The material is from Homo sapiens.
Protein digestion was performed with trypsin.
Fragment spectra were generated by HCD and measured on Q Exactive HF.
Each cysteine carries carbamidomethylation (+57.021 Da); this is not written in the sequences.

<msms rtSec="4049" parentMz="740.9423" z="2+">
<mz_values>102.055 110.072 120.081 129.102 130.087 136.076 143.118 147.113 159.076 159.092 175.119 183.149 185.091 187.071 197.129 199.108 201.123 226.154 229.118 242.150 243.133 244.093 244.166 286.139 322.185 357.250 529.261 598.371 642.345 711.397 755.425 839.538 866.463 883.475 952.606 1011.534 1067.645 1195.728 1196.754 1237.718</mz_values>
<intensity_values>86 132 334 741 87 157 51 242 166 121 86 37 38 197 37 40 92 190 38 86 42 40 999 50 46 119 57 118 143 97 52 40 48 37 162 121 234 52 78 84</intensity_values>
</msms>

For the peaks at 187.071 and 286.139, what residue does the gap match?
The gap is 99.068, which matches valine (V), residue mass 99.068.

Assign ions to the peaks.
129.102	y(1)-H2O
130.087	y(1)-NH3
147.113	y(1)
159.076	a(2)
187.071	b(2)
201.123	internal-DL-CO
226.154	y(2)-H2O
229.118	internal-DL
242.150	internal-LQ
244.166	y(2)
286.139	b(3)
357.250	y(3)
529.261	b(5)
598.371	y(10)^2+
642.345	b(6)
755.425	b(7)
839.538	y(7)
866.463	b(8)-NH3
883.475	b(8)
952.606	y(8)
1011.534	b(9)
1067.645	y(9)
1195.728	y(10)
1237.718	b(11)

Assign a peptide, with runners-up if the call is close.
DAVKDLLQQLLPK (99%)